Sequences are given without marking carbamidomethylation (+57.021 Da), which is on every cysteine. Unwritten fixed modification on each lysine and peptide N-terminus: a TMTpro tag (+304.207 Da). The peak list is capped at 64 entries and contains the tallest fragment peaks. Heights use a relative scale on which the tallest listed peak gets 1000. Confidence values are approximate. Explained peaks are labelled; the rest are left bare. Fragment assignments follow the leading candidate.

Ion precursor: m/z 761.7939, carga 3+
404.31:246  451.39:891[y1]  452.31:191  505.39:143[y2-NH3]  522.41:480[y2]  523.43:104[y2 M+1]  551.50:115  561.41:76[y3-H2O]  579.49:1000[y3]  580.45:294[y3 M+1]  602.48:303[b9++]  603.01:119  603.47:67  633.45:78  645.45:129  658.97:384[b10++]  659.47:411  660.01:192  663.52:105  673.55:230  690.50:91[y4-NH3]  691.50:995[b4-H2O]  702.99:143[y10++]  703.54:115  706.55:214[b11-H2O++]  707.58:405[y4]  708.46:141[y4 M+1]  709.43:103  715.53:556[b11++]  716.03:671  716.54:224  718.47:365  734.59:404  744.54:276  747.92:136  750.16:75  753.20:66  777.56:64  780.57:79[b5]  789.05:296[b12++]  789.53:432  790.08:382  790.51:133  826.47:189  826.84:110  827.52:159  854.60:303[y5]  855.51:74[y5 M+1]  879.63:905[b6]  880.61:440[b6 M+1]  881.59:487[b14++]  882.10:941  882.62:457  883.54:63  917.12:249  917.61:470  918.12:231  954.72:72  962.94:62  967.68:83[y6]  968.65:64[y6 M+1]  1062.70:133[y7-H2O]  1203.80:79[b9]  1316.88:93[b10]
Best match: FGTVAVPNILLFQGAK
Confidence in the match: secure
Modified residues: only the fixed ones | Molecular formula: C96[13C]14H177N21[15N]4O26 | Mass error: -2.1 ppm | Matched intensity: 53% | Bonds covered: 9 of 15 | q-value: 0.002 | From protein: Thioredoxin domain-containing protein 15 (TXNDC15, Q96J42) | Position in protein: 257-272 | Organism: Homo sapiens | Measured neutral mass: 2282.360 Da

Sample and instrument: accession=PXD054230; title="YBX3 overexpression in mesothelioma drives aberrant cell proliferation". Organism of origin: Homo sapiens. Experimental condition: material: cultured cells; extract: OOPS interface (RNA-bound proteins); mixed conditions: mesothelioma patient-derived cell lines 7T, 8T, 13T and healthy primary control cells. The proteins underwent trypsin digestion. Mass spectrometer Orbitrap Fusion Lumos, fragmentation CID. Low-resolution MS/MS; allow 0.5 m/z on fragment masses.